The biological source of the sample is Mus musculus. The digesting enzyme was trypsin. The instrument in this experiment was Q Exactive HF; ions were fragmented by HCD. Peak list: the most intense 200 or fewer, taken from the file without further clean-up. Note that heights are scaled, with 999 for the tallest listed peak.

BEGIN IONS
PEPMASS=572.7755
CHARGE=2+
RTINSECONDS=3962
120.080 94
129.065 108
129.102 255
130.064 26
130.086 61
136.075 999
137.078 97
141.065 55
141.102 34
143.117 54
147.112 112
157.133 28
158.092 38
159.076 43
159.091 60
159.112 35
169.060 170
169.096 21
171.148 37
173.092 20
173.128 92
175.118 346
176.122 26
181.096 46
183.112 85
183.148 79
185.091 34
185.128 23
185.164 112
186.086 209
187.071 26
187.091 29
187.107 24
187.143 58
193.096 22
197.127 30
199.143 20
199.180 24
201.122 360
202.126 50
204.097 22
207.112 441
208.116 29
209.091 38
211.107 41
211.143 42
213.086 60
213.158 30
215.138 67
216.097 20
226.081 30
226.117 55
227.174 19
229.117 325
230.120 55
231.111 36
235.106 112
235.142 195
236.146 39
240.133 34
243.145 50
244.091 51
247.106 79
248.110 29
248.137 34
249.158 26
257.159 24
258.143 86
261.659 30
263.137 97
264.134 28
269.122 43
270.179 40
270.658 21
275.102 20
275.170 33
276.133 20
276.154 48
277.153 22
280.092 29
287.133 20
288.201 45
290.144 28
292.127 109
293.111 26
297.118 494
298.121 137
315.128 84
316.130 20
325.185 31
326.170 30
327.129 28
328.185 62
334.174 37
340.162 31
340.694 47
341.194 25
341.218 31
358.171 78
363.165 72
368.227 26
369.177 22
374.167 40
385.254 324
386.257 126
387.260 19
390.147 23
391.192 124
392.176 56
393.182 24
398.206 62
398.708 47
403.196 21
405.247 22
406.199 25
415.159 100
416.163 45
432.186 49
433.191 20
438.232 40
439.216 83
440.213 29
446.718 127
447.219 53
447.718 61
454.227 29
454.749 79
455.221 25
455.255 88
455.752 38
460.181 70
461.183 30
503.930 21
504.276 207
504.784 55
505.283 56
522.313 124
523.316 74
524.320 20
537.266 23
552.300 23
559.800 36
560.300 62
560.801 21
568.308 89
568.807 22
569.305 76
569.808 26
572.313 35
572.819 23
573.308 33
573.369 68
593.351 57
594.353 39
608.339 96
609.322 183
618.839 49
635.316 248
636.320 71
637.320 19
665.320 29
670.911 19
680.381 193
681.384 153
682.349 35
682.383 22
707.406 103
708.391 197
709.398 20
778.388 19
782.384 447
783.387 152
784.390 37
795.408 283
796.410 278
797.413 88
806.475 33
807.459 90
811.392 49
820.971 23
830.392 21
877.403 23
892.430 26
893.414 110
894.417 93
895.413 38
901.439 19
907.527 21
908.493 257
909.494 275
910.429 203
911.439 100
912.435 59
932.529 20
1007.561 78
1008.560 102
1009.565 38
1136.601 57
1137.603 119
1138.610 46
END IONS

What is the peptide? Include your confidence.
#1 AYQFMLTDR: almost certain, 99%

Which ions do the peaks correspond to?
m/z 120.080: immonium F
m/z 136.075: immonium Y
m/z 137.078: immonium Y M+1
m/z 158.092: y1-NH3
m/z 175.118: y1
m/z 176.122: y1 M+1
m/z 207.112: a2
m/z 208.116: a2 M+1
m/z 235.106: b2
m/z 290.144: y2
m/z 363.165: b3
m/z 374.167: y3-NH3
m/z 391.192: y3
m/z 446.718: y7-H2O(2+)
m/z 447.219: y7-H2O(2+) M+1
m/z 504.276: y4
m/z 505.283: y4 M+1
m/z 635.316: y5
m/z 636.320: y5 M+1
m/z 637.320: y5 M+2
m/z 782.384: y6
m/z 783.387: y6 M+1
m/z 784.390: y6 M+2
m/z 892.430: y7-H2O
m/z 893.414: y7-NH3
m/z 894.417: y7-NH3 M+1
m/z 895.413: y7-NH3 M+2